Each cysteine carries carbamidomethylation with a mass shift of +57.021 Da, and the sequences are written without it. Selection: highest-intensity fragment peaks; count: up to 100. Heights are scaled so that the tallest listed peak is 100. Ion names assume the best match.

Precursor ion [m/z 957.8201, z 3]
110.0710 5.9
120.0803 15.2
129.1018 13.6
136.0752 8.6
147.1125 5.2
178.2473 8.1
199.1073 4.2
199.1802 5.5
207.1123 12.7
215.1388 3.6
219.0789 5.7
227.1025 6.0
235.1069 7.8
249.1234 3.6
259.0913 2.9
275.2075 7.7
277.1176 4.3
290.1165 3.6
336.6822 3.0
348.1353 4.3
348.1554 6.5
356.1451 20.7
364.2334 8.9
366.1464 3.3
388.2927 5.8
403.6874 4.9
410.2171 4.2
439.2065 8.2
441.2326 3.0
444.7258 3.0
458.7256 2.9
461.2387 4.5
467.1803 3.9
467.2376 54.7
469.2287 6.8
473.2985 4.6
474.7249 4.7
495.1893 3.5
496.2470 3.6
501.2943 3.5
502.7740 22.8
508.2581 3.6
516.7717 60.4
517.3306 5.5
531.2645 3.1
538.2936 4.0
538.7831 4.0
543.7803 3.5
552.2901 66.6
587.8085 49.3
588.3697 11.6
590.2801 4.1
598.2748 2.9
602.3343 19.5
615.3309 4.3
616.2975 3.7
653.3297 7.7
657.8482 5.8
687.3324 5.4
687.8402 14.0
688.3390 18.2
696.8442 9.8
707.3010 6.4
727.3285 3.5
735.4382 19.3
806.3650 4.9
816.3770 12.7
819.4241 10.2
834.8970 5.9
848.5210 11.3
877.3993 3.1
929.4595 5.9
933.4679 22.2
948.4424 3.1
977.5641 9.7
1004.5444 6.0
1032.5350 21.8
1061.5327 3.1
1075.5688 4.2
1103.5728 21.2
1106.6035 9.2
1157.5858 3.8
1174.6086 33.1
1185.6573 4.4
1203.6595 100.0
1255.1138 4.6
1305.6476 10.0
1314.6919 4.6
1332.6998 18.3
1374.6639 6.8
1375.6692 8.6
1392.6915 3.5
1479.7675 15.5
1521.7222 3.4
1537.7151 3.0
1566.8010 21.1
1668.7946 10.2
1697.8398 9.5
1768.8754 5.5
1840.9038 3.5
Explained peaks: 147.11 -> y1; 275.21 -> y2; 388.29 -> y3; 517.33 -> y4; 588.37 -> y5; 735.44 -> y6; 848.52 -> y7; 977.56 -> y8; 1106.60 -> y9; 1203.66 -> y10; 602.33 -> y10++; 1332.70 -> y11; 1479.77 -> y12; 1566.80 -> y13; 1697.84 -> y14; 1768.88 -> y15; 364.23 -> b3; 501.29 -> b4; 615.33 -> b5; 336.68 -> b6++; 819.42 -> b7; 410.22 -> b7++; 933.47 -> b8; 467.24 -> b8++; 1032.54 -> b9; 516.77 -> b9++; 1103.57 -> b10; 552.29 -> b10++; 1174.61 -> b11; 587.81 -> b11++; 1305.65 -> b12; 653.33 -> b12++; 1392.69 -> b13; 696.84 -> b13++; 1668.79 -> b15; 834.90 -> b15++; 129.10 -> y1-H2O; 1185.66 -> y10-H2O; 1314.69 -> y11-H2O; 657.85 -> y11-H2O++; 458.73 -> b8-NH3++; 508.26 -> b9-NH3++; 543.78 -> b10-NH3++; 1157.59 -> b11-NH3; 1374.66 -> b13-H2O; 687.84 -> b13-H2O++; 199.18 -> a2; 473.30 -> a4; 1004.54 -> a9; 199.11 -> internal EP-CO; 207.11 -> internal SF-CO; 219.08 -> internal MS; 227.10 -> internal EP; 235.11 -> internal SF; 249.12 -> internal FE-CO; 259.09 -> internal EE; 277.12 -> internal FE; 290.12 -> internal AMS; 348.14 -> internal MSF-H2O; 348.16 -> internal FAE; 356.15 -> internal EPE; 366.15 -> internal MSF; 461.24 -> internal EIFA; 469.23 -> internal PEEI; 495.19 -> internal MSFE; 616.30 -> internal PEEIF; 687.33 -> internal PEEIFA; 110.07 -> imm. H; 120.08 -> imm. F; 688.34 -> b13-H2O++ M+1; 1375.67 -> b13-H2O M+1
Proposed sequence: LIHHNGFNVAAMSFEPEEIFAEIKK
Assignment confidence: confident, 99%
Elemental formula: C132H199N33O37S
Calculated mass: 2870.4425 Da
Error: -1.4 ppm
Intensity explained: 86%
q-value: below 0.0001
Measured neutral mass: 2870.438 Da
Order not shown by the fragments: L1-H3

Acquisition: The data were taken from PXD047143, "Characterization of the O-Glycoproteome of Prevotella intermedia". Origin (species): Prevotella intermedia ATCC 25611 = DSM 20706. Protein digestion was performed with trypsin. Source instrument: Orbitrap Fusion Lumos.